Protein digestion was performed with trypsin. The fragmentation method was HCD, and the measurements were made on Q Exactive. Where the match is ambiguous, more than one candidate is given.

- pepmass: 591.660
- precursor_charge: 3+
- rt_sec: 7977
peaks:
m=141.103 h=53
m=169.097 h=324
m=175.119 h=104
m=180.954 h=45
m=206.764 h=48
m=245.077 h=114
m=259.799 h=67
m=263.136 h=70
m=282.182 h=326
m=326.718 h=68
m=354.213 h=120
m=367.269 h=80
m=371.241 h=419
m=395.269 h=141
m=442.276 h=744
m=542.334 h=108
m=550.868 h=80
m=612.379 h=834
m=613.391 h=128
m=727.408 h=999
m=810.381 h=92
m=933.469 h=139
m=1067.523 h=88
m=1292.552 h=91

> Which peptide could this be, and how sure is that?
PAIIFFDEIDGLAPVR
Posterior probability: 99%
Runners-up: none

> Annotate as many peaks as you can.
175.12 y1, 371.24 y3, 442.28 y4, 612.38 y6, 727.41 y7, 169.10 b2, 282.18 b3, 395.27 b4, 542.33 b5, 933.47 b8, 354.21 y3-NH3, 1067.52 y10-NH3, 141.10 a2, 367.27 a4, 245.08 int DE

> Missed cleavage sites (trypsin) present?
Missed cleavages: none.